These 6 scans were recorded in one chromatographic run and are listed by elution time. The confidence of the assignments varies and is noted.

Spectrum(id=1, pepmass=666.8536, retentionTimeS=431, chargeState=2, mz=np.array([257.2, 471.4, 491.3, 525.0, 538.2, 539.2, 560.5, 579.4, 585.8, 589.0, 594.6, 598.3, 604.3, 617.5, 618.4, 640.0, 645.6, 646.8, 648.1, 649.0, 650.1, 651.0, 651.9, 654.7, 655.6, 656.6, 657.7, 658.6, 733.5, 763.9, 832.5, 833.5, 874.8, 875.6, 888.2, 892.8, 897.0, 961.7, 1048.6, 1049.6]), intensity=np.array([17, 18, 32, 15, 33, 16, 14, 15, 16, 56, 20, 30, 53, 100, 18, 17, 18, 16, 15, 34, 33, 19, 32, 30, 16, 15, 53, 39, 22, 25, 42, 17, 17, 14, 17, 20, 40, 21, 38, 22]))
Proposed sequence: VGGASEVEISEKK, very strong, 99%
Fragment annotation: a4 or y2-H2O at 257.2, y4 at 491.3, y9++ at 525.0, y10++ at 560.5, y11++ at 589.0, y5 at 604.3, y12++ at 617.5, precursor-H2O++ at 657.7, y6 at 733.5, y7 at 832.5, y7 isotope at 833.5, y8 at 961.7, y9 at 1048.6, y9 isotope at 1049.6

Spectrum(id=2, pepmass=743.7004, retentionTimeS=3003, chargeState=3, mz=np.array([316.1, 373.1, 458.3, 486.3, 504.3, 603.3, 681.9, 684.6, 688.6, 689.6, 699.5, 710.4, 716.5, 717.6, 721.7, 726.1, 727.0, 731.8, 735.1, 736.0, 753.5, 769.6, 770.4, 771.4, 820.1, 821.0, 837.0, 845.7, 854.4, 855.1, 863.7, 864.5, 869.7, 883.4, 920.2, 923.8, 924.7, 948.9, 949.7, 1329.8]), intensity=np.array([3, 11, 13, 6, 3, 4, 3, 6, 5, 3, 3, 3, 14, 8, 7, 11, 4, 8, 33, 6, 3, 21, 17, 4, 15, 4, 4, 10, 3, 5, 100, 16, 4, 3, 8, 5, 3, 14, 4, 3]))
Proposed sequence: EGFGISTGLMTTVHSYTATQK, strong, 90%
Fragment annotation: b3-H2O at 316.1, b4-H2O at 373.1, b5-H2O at 486.3, b5 at 504.3, y19+++ at 681.9, y12++ at 684.6, b14++ at 716.5, y13-H2O++ at 731.8, y14++ at 769.6, y15++ at 820.1, y16-H2O++ at 854.4, y16++ at 863.7, y17++ at 920.2, y18++ at 948.9

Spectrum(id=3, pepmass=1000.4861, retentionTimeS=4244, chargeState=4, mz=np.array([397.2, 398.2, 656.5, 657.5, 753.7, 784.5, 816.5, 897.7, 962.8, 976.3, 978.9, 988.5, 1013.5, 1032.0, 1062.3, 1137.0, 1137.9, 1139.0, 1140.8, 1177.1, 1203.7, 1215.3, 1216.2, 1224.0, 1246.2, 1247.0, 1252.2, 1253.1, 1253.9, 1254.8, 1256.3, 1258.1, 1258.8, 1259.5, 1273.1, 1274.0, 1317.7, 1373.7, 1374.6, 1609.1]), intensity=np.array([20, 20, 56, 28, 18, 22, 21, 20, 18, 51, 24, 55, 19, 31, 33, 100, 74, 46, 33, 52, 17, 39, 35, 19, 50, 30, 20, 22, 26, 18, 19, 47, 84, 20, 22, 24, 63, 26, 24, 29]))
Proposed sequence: VKEDNDDGDQYC[+57.0215]C[+57.0215]KPLSSYTGEAILDQLKPWLLK, strong, 90%
Fragment annotation: y5 at 656.5, y5 isotope at 657.5, y6 at 784.5, b7 at 816.5, y7 at 897.7, b9 or y17++ at 988.5, y18++ at 1032.0, y27+++ at 1062.3, y20++ at 1137.0, y9 at 1140.8, y31+++ at 1215.3, y10 at 1253.9, y10 isotope at 1254.8, y32+++ at 1258.1, b24++ at 1373.7

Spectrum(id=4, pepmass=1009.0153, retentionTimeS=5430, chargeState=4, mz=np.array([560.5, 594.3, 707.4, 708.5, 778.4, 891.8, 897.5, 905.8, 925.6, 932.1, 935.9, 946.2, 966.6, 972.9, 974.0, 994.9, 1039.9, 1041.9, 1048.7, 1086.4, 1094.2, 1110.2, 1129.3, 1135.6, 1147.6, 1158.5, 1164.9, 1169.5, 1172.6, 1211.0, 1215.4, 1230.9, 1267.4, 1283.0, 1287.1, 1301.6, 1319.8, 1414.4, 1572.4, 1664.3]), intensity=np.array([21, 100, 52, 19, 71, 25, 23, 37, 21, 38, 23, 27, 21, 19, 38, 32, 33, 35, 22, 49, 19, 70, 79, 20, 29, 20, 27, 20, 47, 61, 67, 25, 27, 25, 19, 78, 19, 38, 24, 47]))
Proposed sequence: SFQETWLILNSFPKPIIGAISGNSPAGGC[+57.0215]VLALGC[+57.0215]DSR, strong, 90%
Fragment annotation: y5 at 594.3, y6 at 707.4, y6 isotope at 708.5, y7 at 778.4, y27+++ at 905.8, y19++ at 946.2, b21++ at 1172.6, y36+++ at 1267.4, b24++ at 1301.6, b11 at 1319.8, b32++ at 1664.3

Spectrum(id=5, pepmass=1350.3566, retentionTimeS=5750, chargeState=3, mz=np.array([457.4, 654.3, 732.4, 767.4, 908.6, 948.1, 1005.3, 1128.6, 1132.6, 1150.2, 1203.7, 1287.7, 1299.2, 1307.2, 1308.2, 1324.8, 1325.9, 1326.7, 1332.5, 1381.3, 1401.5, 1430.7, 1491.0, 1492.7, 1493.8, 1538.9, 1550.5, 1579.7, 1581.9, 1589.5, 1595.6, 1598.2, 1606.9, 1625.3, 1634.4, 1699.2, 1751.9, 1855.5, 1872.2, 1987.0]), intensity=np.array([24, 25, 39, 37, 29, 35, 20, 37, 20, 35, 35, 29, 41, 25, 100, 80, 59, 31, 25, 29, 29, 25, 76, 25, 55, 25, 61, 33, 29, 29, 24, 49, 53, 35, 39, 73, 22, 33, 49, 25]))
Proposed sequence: SFQEAWLILNSFPKPIIGAVSGNSPAGGC[+57.0215]VLALGC[+57.0215]DFR, weak, 60% / none of these, weak, 40%
Fragment annotation: y5 at 654.3, b6-NH3 at 732.4, y6 at 767.4, b21++ at 1150.2, y26++ at 1307.2, y12 at 1324.8, y12 isotope at 1325.9, y14 at 1492.7, y15 at 1579.7, b36-H2O++ at 1855.5, b16 at 1872.2

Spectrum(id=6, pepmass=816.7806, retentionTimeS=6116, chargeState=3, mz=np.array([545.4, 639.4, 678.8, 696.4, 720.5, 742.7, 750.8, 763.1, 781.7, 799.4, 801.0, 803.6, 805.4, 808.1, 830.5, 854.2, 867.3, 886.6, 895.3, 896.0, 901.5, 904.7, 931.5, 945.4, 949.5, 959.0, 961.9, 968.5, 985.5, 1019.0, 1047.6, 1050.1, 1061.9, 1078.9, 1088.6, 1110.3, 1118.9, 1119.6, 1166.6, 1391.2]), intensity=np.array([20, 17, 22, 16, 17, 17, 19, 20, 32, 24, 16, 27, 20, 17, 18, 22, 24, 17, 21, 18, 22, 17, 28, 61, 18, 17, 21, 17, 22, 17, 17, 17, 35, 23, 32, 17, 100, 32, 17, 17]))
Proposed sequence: IVNSFVNDLFERIAAEAATIVR, moderate, 80% / none of these, very weak, 20%
Fragment annotation: b14-H2O++ at 801.0, y8 at 830.5, y16++ at 895.3, y9 at 901.5, b17++ at 945.4, b9-NH3 at 985.5, y19++ at 1061.9, b20++ at 1088.6, y20++ at 1118.9

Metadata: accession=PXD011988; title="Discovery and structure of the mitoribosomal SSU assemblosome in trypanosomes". The sample originates from Trypanosoma brucei brucei TREU927. The proteins underwent trypsin digestion. The instrument used was LTQ Orbitrap Elite. Expect fragment mass errors of up to 0.5 m/z.